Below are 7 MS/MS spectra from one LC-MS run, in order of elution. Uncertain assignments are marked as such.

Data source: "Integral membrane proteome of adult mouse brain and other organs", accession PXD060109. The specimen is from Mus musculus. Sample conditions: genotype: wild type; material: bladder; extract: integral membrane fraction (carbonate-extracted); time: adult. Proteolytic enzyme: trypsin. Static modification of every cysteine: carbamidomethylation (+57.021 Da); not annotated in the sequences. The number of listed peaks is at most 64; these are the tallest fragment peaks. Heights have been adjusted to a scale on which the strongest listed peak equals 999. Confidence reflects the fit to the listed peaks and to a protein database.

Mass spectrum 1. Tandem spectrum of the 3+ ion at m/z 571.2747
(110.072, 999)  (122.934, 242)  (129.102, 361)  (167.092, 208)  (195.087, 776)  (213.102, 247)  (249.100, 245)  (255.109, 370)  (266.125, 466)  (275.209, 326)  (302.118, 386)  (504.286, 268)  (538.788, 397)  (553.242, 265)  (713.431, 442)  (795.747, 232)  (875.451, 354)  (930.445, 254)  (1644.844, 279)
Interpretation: GHSGGSSGGGGGGSGGGPGIKK
ID confidence: 60%
Lower-ranked matches: something else [40%]
Ions assigned: {"110.072": "immonium H", "129.102": "y1-H2O", "167.092": "a2", "195.087": "b2", "275.209": "y2", "713.431": "y8"}

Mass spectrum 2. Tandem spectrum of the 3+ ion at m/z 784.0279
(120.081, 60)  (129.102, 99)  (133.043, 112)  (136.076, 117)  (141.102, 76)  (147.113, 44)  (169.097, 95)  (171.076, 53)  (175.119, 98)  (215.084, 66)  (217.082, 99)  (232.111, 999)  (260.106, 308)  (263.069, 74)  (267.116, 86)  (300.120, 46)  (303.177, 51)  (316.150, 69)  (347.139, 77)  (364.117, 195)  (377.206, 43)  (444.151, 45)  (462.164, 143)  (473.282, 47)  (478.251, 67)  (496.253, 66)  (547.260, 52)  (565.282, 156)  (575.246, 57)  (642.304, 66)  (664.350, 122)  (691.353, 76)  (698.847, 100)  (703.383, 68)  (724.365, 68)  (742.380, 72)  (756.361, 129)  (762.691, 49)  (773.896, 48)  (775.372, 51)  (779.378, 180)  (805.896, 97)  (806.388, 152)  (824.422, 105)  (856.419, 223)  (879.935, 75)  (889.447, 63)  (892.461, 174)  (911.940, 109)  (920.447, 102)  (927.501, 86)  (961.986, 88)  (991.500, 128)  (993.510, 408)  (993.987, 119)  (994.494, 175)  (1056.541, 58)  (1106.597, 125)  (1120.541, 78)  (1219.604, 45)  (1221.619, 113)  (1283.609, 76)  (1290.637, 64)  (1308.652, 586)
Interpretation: TDM(+15.99)FQTVDLYEGKDM(+15.99)AAVQR
ID confidence: 99%
Calculated monoisotopic mass: 2349.0617 Da
Intensity explained: 40%
Residues the ladder does not order: T1-D2, G12-K13, M15-A16, A17-V18
Ions assigned: {"120.081": "immonium F", "136.076": "immonium Y", "175.119": "y1", "217.082": "b2", "300.120": "b3-CH4SO", "303.177": "y2", "316.150": "internal-TVD", "364.117": "b3", "473.282": "y4", "496.253": "y9++", "642.304": "y11++", "691.353": "y6", "698.847": "y12++", "724.365": "y13-CH4SO++", "742.380": "y7-CH4SO", "756.361": "y13++", "762.691": "precursor-CH4SO+++", "773.896": "y14-CH4SO++", "805.896": "y14++", "806.388": "y7", "824.422": "y15-CH4SO++", "856.419": "y15++", "911.940": "y16-NH3++", "920.447": "y16++", "927.501": "y9-CH4SO", "961.986": "y17-CH4SO++", "991.500": "y9", "993.987": "y17++", "994.494": "y17++ 13C", "1056.541": "y10-CH4SO", "1120.541": "y10", "1219.604": "y11-CH4SO", "1283.609": "y11"}
Further peaks fit a co-eluting peptide: CVSDLTLDVSTTEK/2 at m/z 784.38, with y1 147.113, b2 260.106, b3 347.139, b4 462.164, y4 478.251, y5 565.282, b5 575.246, y6 664.350, y7 779.378, y8 892.461, y9 993.510, y10 1106.597, y11 1221.619, y12 1308.652

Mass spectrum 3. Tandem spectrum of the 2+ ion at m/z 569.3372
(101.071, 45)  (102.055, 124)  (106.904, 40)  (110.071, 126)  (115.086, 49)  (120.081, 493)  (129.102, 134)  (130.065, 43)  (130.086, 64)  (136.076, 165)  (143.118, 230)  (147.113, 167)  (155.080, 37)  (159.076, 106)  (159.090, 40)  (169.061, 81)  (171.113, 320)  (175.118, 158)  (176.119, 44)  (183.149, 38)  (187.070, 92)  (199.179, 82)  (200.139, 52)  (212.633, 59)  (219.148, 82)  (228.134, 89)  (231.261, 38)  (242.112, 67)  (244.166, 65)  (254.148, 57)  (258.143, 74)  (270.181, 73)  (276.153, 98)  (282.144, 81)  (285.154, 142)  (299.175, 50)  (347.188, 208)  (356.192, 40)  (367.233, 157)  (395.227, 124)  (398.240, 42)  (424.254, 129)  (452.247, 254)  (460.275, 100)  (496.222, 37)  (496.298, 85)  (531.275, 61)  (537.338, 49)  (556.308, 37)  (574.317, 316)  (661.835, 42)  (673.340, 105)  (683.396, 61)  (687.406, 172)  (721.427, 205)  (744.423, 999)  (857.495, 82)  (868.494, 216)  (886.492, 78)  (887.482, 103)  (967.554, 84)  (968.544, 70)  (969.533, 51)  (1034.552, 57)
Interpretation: VAVFFGGLSIK
ID confidence: 70%
Lower-ranked matches: something else [30%]
Ions assigned: {"120.081": "immonium F", "129.102": "y1-H2O", "130.086": "y1-NH3", "143.118": "a2", "147.113": "y1", "171.113": "b2", "228.134": "internal-GGL", "258.143": "internal-GLS", "270.181": "b3", "721.427": "y7", "868.494": "y8", "967.554": "y9"}

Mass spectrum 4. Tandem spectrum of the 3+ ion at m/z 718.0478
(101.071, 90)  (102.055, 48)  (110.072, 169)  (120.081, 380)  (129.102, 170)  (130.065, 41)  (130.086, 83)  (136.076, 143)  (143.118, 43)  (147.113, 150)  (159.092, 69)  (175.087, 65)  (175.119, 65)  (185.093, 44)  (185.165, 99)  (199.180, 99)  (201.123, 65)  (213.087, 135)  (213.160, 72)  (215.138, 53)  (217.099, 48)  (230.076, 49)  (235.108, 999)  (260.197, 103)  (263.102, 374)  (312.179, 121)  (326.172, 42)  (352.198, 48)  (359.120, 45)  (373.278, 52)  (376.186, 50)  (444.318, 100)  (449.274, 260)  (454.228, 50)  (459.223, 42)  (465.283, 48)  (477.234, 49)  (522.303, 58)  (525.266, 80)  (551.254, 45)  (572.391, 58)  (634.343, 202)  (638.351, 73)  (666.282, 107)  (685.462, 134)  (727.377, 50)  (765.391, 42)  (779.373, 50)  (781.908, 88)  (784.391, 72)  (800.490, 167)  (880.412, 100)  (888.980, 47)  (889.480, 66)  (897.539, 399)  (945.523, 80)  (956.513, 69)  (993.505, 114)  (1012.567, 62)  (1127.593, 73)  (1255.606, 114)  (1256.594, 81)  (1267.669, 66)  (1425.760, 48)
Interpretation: DFLTLHGLQDDPDLQALLK
ID confidence: 99%
Calculated monoisotopic mass: 2151.1212 Da
Intensity explained: 72%
Residues the ladder does not order: D1-F2, L8-Q9, L14-Q15
Ions assigned: {"101.071": "immonium Q", "110.072": "immonium H", "120.081": "immonium F", "129.102": "y1-H2O", "130.086": "y1-NH3", "147.113": "y1", "185.093": "internal-DP-CO", "213.087": "internal-DP", "215.138": "internal-LT", "235.108": "a2", "260.197": "y2", "263.102": "b2", "326.172": "internal-PDL", "352.198": "internal-TLH", "359.120": "internal-QDD", "373.278": "y3", "376.186": "b3", "444.318": "y4", "449.274": "y8++", "454.228": "internal-PDLQ", "459.223": "b4-H2O", "465.283": "internal-LTLH", "477.234": "b4", "525.266": "internal-PDLQA", "638.351": "internal-PDLQAL", "685.462": "y6", "727.377": "b6", "781.908": "y14++", "784.391": "b7", "800.490": "y7", "888.980": "y16++", "889.480": "y16++ 13C", "897.539": "y8", "945.523": "y17++", "1012.567": "y9", "1127.593": "y10", "1255.606": "b11", "1425.760": "y13"}

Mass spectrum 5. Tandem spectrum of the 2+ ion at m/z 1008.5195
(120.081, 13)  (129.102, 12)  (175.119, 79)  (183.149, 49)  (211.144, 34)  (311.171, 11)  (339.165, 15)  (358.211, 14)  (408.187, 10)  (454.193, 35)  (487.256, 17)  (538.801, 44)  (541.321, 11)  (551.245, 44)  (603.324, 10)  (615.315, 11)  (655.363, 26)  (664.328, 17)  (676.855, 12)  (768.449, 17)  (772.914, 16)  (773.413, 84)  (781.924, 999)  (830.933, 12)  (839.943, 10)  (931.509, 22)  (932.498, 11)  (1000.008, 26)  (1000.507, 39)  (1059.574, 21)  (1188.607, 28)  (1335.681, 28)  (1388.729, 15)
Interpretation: (-17.03)-QNLDPLFEQYINNLRR
ID confidence: 90%
Calculated monoisotopic mass: 2015.0225 Da
Intensity explained: 96%
Residues the ladder does not order: Q1-L3, Q9-R15
Ions assigned: {"120.081": "immonium F", "175.119": "y1", "183.149": "internal-PL-CO", "211.144": "internal-PL", "311.171": "a3", "339.165": "b3", "358.211": "internal-PLF", "454.193": "b4", "487.256": "internal-PLFE", "538.801": "y8++", "541.321": "y4-NH3", "551.245": "b5", "603.324": "y9++", "615.315": "internal-PLFEQ", "655.363": "y5-NH3", "664.328": "b6", "676.855": "y10++", "768.449": "y6-NH3", "772.914": "y12-H2O++", "773.413": "y12-NH3++", "781.924": "y12++", "931.509": "y7-NH3", "1000.008": "precursor-NH3++", "1000.507": "precursor-NH3++ 13C", "1059.574": "y8-NH3", "1188.607": "y9-NH3", "1335.681": "y10-NH3"}

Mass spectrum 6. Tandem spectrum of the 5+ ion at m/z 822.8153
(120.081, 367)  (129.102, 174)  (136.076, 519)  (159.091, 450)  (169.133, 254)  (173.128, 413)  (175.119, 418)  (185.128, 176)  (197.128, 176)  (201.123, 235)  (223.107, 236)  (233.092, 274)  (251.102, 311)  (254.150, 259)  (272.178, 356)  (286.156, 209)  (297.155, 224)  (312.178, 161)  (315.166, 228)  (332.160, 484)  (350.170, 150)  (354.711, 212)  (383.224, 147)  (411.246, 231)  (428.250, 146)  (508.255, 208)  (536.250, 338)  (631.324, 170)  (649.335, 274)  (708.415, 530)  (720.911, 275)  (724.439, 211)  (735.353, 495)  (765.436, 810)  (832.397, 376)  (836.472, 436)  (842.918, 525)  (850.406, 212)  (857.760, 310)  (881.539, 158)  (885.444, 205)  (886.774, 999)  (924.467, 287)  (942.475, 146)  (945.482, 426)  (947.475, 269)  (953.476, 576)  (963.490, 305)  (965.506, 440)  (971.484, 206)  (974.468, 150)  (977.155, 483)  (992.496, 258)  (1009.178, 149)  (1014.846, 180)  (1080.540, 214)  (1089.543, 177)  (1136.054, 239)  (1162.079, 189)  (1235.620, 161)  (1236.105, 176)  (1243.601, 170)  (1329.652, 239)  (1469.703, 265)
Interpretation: YSVWIGGSILASLSTFQQM(+15.99)WISKQEYDEAGPPIVHR
ID confidence: 90%
Calculated monoisotopic mass: 4109.0357 Da
Intensity explained: 34%
Residues the ladder does not order: Y1-S2, G6-S8, L10-I33
Ions assigned: {"120.081": "immonium F", "136.076": "immonium Y", "159.091": "immonium W", "175.119": "y1", "223.107": "a2", "233.092": "b2-H2O", "251.102": "b2", "312.178": "y2", "315.166": "internal-IGGS", "332.160": "b3-H2O", "350.170": "b3", "411.246": "y3", "508.255": "a4", "536.250": "b4", "631.324": "b5-H2O", "649.335": "b5", "832.397": "b8-H2O", "850.406": "b8", "945.482": "b9-H2O", "963.490": "b9", "1235.620": "y11-H2O", "1329.652": "y22-H2O++"}

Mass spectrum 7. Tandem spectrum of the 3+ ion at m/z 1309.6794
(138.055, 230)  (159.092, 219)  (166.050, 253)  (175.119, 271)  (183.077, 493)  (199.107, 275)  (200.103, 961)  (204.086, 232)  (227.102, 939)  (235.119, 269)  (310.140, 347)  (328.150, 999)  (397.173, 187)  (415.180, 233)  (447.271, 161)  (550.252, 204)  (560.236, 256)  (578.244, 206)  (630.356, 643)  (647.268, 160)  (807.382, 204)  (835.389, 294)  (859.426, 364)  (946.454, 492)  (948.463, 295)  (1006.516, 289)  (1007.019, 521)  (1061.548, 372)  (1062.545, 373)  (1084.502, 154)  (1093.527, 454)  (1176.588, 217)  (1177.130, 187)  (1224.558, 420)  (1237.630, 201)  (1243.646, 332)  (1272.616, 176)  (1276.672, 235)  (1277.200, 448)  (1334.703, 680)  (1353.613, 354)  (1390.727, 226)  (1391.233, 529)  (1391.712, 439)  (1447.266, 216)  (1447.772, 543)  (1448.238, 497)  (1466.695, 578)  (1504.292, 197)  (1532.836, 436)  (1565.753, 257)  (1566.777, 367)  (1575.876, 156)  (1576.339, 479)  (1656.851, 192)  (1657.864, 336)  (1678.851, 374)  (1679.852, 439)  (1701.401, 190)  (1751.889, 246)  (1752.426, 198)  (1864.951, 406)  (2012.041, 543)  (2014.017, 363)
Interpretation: AQPETSYSGLLIDSLVLQPHVLVLEMFSGGDAAALER
ID confidence: 90%
Calculated monoisotopic mass: 3926.0136 Da
Intensity explained: 54%
Residues the ladder does not order: A1-Q2, P3-Y7, S8-L10, I12-D13, S14-Q18, P19-V21, G29-D31, A32-E36
Ions assigned: {"175.119": "y1", "183.077": "b2-NH3", "200.103": "b2", "310.140": "internal-PET-H2O", "328.150": "internal-PET", "415.180": "internal-PETS", "447.271": "internal-PHVL", "578.244": "internal-PETSY", "630.356": "y6", "859.426": "y9", "946.454": "y10", "1006.516": "y19++", "1007.019": "y19++ 13C", "1061.548": "y20-H2O++", "1093.527": "y11", "1224.558": "y12", "1276.672": "y24++", "1353.613": "y13", "1390.727": "y26++", "1391.233": "y26++ 13C", "1447.266": "y27++", "1447.772": "y27++ 13C", "1466.695": "y14", "1565.753": "y15", "1575.876": "y30++", "1656.851": "b16-H2O", "1657.864": "b16-NH3", "1678.851": "y16", "1679.852": "y16 13C", "2012.041": "y19"}